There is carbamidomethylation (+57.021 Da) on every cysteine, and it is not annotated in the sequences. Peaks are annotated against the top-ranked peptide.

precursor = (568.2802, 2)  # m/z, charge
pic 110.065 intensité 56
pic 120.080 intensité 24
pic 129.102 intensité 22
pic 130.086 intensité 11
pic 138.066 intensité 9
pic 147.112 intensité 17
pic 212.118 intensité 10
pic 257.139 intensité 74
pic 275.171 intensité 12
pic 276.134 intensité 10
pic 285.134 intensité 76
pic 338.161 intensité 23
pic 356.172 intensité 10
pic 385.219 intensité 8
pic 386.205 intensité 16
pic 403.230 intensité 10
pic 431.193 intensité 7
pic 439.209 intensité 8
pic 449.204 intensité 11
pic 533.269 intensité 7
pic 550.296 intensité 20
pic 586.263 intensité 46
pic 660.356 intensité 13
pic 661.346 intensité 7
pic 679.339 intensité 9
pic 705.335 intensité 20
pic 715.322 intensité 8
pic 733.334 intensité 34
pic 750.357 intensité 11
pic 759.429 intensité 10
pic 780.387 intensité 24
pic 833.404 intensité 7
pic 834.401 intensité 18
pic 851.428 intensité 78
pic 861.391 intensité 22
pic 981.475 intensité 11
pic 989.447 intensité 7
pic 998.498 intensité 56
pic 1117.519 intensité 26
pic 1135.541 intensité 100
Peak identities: 147.112 is y_1 +K | 275.171 is y_2 +Q | 403.230 is y_3 +Q | 550.296 is y_4 +F | 679.339 is y_5 +E | 780.387 is y_6 +T | 851.428 is y_7 +A | 998.498 is y_8 +F | 285.134 is b_2 +HF | 356.172 is b_3 +A | 586.263 is b_5 +TE | 733.334 is b_6 +F | 861.391 is b_7 +Q | 431.193 is b_7^2+ | 989.447 is b_8 +Q | 129.102 is y_1-H2O | 130.086 is y_1-NH3 | 385.219 is y_3-H2O | 386.205 is y_3-NH3 | 533.269 is y_4-NH3 | 833.404 is y_7-H2O | 834.401 is y_7-NH3 | 981.475 is y_8-NH3 | 338.161 is b_3-H2O | 439.209 is b_4-H2O | 715.322 is b_6-H2O | 257.139 is a_2 | 705.335 is a_6 | 276.134 is internal FQ | 449.204 is internal FATE | 120.080 is immonium F
Rank 1: HFATEFQQK (very strong)
Mods: none | Chemical formula: C52H74N14O15 | Monoisotopic mass: 1134.5458 Da | Bond coverage: 8 of 8 | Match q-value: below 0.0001 | Precursor neutral mass: 1134.546 Da

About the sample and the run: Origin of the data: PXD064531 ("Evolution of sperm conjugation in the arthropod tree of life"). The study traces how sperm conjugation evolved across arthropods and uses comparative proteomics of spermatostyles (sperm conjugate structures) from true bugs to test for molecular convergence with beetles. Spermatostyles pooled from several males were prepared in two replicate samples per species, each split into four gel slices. Experimental condition: organism: Cuerna striata; material: spermatostyles (pooled from several males); extract: SDS-PAGE gel slice, in-gel tryptic digest; fraction: gel slice 2. The digest was prepared with trypsin. For these measurements the instrument was Orbitrap Fusion Lumos.